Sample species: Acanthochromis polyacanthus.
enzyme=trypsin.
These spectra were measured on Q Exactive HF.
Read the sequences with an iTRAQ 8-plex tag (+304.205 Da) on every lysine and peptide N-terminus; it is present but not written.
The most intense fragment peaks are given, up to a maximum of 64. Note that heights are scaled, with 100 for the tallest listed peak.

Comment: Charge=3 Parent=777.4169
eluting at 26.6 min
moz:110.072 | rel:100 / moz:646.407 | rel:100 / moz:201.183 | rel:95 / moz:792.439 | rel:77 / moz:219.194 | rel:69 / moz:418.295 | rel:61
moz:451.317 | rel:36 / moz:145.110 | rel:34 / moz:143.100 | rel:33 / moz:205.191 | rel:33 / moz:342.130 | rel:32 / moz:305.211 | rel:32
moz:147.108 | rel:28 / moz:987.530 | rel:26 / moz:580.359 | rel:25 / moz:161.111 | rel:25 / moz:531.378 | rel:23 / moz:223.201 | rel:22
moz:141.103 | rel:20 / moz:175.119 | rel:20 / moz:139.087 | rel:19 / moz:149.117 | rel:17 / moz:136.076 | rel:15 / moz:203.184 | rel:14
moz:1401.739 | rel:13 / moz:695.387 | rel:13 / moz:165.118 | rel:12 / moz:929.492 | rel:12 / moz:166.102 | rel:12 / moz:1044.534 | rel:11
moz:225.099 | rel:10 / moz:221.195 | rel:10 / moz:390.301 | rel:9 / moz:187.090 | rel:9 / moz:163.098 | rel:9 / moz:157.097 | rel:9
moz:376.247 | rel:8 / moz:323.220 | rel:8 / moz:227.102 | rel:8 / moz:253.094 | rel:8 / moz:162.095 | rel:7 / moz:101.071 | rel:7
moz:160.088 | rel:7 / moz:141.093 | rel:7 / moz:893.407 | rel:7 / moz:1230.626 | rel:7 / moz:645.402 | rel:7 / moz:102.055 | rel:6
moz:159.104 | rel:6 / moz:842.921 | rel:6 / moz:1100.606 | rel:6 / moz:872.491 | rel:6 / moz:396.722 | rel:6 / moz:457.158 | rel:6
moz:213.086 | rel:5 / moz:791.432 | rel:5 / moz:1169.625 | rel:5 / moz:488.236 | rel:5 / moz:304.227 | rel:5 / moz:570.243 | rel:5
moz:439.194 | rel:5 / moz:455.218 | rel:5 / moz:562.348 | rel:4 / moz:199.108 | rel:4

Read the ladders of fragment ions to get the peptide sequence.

The precursor has m/z 777.4169 and charge 3+, which gives a neutral mass of 2329.229 Da.

From the C-terminus, the y series, with water plus one proton (19.018) as its origin:
y1 451.317: +432.299 = K(+304.21)
y2 580.359: +129.042 = E
y3 695.387: +115.028 = D
y4 792.439: +97.052 = P
y5 929.492: +137.053 = H
y6 1044.534: +115.042 = D
y 1230.626: +186.092 = a gap that may be W, or S + V (this step gives no order)
Between the last y ion and the whole peptide (MH+): 1099.61 = a stretch that the mass alone does not identify

Stepping through the b ions from the N-terminus, beginning from a proton (1.007):
b1 418.295: +417.288 = L/I with the terminal +304.21
b2 531.378: +113.083 = L/I
b3 646.407: +115.029 = D
b 987.530: +341.123 = a stretch that the mass alone does not identify
b 1100.606: +113.076 = L/I
b 1401.739: +301.133 = a stretch that the mass alone does not identify

So far the sequence reads LLD<341.123>L<186.092>DHPDEK, with masses in place of the unread parts. Any L could be I.

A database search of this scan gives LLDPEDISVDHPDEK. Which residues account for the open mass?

Gap 341.123 -> PED (341.122)
Gap 186.092 -> SV (186.100)
Calculated mass 2329.226 Da; observed 2329.229 Da.

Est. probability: 99%
Interpreted peaks: 102.055 -> imm. E, 110.072 -> imm. H, 199.108 -> int PE-28, 213.086 -> int DP, 225.099 -> int DH-28, 227.102 -> int PE, 253.094 -> int DH, 305.211 -> whole tag, 342.130 -> int DPE, 390.301 -> a1, 396.722 -> y4^2+, 418.295 -> b1, 439.194 -> int SVDH, 451.317 -> y1, 457.158 -> int DPED, 531.378 -> b2, 562.348 -> y2-18, 580.359 -> y2, 646.407 -> b3, 695.387 -> y3, 792.439 -> y4, 842.921 -> y12^2+, 929.492 -> y5, 987.530 -> b6, 1044.534 -> y6, 1100.606 -> b7, 1169.625 -> b8-18, 1230.626 -> y8, 1401.739 -> b10